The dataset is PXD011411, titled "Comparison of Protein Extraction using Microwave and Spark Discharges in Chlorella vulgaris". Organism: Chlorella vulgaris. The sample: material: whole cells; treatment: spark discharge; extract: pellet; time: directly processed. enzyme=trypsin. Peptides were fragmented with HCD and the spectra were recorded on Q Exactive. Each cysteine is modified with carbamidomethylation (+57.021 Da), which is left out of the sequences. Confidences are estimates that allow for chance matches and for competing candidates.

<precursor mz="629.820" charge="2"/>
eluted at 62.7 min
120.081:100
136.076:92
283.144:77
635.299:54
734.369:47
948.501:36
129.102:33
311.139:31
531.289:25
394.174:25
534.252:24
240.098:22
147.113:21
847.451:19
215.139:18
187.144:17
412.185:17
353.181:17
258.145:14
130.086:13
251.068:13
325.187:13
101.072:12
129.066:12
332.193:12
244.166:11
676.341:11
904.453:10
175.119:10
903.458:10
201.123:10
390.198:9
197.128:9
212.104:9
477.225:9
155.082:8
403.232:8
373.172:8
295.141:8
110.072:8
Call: FYTLVTGSNEK
Probability: 0.99
Runners-up: nothing close
Modifications: none; Molecular formula: C57H87N13O19; Calculated monoisotopic mass: 1257.6241 Da; Bonds covered: 8 of 10; Protein match: PsbP C-terminal domain-containing protein (D9Q98_008738, A0A9D4TIJ1); Protein positions: 189-199; Measured neutral mass: 1257.625 Da
Identified fragments:
m/z 120.081: F immonium
m/z 136.076: Y immonium
m/z 283.144: a2
m/z 635.299: y6
m/z 734.369: y7
m/z 948.501: y9
m/z 129.102: y1-H2O
m/z 311.139: b2
m/z 394.174: b3-H2O
m/z 534.252: y5
m/z 147.113: y1
m/z 847.451: y8
m/z 215.139: int(TL)
m/z 187.144: int(TL-CO)
m/z 412.185: b3
m/z 258.145: y2-H2O
m/z 130.086: y1-NH3
m/z 201.123: int(VT)
m/z 390.198: y3
m/z 197.128: int(TL-H2O)
m/z 477.225: y4
m/z 373.172: y3-NH3